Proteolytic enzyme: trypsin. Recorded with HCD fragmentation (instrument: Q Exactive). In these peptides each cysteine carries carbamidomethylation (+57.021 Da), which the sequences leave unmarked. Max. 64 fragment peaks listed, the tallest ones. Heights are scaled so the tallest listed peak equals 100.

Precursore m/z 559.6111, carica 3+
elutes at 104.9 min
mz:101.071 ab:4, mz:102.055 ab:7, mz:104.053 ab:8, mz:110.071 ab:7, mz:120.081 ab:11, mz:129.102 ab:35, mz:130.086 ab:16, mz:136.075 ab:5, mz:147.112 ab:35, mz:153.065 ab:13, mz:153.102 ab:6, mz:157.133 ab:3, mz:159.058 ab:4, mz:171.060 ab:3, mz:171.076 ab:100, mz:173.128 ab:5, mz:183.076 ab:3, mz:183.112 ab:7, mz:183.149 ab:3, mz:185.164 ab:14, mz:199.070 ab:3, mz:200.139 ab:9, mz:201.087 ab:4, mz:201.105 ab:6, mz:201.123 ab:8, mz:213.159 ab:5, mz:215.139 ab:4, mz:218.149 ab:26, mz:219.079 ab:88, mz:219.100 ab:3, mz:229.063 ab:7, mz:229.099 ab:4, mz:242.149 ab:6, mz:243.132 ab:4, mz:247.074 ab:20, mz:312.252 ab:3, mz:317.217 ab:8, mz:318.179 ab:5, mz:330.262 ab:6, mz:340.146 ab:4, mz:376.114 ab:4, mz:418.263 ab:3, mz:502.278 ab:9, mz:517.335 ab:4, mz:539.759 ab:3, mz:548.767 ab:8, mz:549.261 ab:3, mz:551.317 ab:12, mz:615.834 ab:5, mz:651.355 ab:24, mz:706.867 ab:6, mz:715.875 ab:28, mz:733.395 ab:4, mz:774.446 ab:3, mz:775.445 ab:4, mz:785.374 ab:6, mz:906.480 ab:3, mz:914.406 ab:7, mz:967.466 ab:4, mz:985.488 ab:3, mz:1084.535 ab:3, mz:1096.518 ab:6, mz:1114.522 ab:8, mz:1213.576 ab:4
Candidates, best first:
1. DMEAEIRDAEVTVAK [almost certain, 99%]
Mods: none
Chemical formula: C69H117N19O27S
Calculated monoisotopic mass: 1675.8087 Da
Intensity explained: 55%
Bond coverage: 9 of 14
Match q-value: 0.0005
Measured neutral mass: 1675.811 Da
Residues whose order the peaks leave open: D1-M2, I6-E10
Fragment matches: y1 = 147.112; y2 = 218.149; y3 = 317.217; y4 = 418.263; y5 = 517.335; y10++ = 551.317; y11++ = 615.834; y12++ = 651.355; y13++ = 715.875; b2 = 247.074; b3 = 376.114; y1-H2O = 129.102; y1-NH3 = 130.086; y2-H2O = 200.139; y2-NH3 = 201.123; y13-H2O++ = 706.867; b2-H2O = 229.063; a2 = 219.079; int. EA-H2O = 183.076; int. EA = 201.087; int. EI-CO = 215.139; int. EI = 243.132; immonium E = 102.055; immonium M = 104.053